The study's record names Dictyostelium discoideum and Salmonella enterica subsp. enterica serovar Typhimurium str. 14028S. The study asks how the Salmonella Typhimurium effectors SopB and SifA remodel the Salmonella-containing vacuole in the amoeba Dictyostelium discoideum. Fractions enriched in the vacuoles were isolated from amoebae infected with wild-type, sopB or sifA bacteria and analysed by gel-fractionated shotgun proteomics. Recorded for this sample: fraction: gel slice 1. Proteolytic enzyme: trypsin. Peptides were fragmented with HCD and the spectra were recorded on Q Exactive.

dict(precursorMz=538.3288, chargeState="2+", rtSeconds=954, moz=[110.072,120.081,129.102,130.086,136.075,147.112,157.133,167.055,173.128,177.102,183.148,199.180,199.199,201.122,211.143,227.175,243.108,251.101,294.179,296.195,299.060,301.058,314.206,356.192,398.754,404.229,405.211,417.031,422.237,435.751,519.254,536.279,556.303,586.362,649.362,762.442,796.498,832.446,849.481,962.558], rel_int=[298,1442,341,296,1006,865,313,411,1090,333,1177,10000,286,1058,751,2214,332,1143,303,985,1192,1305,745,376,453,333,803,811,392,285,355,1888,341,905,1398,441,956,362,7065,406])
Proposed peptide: IISLINQFK (prob. 98%)
Formula: C51H86N12O13 | Monoisotopic mass: 1074.6437 Da | Precursor error: -0.6 ppm | Matched intensity: 74% | Bonds covered: 8 of 8 | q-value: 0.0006 | Precursor neutral mass: 1074.643 Da
Fragment matches:
ion	m/z
Imm-F	120.081
y1-H2O	129.102
y1-NH3	130.086
y1	147.112
int. IS-CO	173.128
a2	199.180
int. IS	201.122
b2	227.175
int. NQ	243.108
y2	294.179
b3-H2O	296.195
b3	314.206
int. INQ	356.192
y3-H2O	404.229
y3-NH3	405.211
y3	422.237
y4-NH3	519.254
y4	536.279
y5	649.362
y6	762.442
y7-NH3	832.446
y7	849.481
y8	962.558